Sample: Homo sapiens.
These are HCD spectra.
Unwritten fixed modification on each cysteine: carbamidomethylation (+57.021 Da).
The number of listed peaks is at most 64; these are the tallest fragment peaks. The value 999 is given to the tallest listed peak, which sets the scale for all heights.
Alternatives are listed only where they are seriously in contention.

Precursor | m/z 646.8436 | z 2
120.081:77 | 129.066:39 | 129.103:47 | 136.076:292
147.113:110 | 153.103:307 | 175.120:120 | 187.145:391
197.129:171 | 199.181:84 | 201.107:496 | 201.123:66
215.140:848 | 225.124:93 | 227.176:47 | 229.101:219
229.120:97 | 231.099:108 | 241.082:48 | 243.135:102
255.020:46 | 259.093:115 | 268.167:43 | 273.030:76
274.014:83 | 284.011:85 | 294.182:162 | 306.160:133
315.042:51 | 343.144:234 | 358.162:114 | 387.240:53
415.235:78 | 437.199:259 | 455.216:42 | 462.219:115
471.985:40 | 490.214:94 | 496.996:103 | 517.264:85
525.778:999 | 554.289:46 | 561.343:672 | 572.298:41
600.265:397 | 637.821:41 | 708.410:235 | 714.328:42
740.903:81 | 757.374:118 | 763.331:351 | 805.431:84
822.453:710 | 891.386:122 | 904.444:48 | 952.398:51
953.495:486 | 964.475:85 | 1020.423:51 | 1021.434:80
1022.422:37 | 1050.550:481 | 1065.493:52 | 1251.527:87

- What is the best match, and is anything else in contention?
  ELPMNFPGLFK, probability 0.99

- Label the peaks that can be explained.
  120.081: immonium F
129.103: y1-H2O
147.113: y1
201.107: internal PM-CO
215.140: a2
225.124: b2-H2O
229.101: internal PM
243.135: b2
268.167: internal PGL
294.182: y2
343.144: internal PMN
415.235: internal FPGL
490.214: internal PMNF
517.264: y9-NH3++
525.778: y9++
561.343: y5
708.410: y6
714.328: b6-H2O
805.431: y7-NH3
822.453: y7
953.495: y8
1050.550: y9
Another precursor seems to contribute: TLVEEITEEQYYMMR (3+, m/z 645.64): y1 175.120, y2 306.160, y3 437.199, b5 572.298, y4 600.265, y5 763.331, y6 891.386